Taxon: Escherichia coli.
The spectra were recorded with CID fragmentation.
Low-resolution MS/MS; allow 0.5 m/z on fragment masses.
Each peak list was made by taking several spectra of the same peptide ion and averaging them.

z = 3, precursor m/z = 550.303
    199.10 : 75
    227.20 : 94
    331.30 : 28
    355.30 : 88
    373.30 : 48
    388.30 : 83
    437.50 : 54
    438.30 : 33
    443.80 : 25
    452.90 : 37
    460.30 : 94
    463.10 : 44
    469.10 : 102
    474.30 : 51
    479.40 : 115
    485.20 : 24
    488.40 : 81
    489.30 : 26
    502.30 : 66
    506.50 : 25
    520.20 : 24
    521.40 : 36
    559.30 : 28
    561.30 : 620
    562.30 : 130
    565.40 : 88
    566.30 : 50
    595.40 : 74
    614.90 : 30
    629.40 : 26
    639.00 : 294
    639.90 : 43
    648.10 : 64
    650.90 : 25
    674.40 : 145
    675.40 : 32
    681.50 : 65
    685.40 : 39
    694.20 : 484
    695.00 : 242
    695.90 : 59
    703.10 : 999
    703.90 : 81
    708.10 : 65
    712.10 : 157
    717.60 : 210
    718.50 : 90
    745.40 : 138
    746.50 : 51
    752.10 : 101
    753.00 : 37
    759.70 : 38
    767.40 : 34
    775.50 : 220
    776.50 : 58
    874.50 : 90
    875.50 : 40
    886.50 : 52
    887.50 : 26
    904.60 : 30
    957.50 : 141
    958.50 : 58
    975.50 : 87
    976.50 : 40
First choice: LIQFGWETITEALK, probability 99%
Theoretical neutral mass: 1647.8872 Da
Intensity explained: 66%
Organism: Escherichia coli
Annotated peaks:
mz,ion
703.10,y12-H2O++
561.30,y5+
639.00,y11-H2O++
775.50,y7+
712.10,y12++
674.40,y6+
957.50,b8-H2O+
745.40,b6+
562.30,y5+ 13C
479.40,b8-H2O++
752.10,b13++
227.20,b2+
460.30,y4+
874.50,b7+
355.30,b3+
565.40,y10-H2O++
975.50,b8+
388.30,y7++
488.40,b8++
595.40,b10++
502.30,b4+
648.10,y11++
776.50,y7+ 13C
886.50,y8-H2O+
746.50,b6+ 13C
875.50,b7+ 13C
976.50,b8+ 13C
452.90,y8++
675.40,y6+ 13C
904.60,y8+
331.30,y3+
559.30,b5+
650.90,b11-H2O++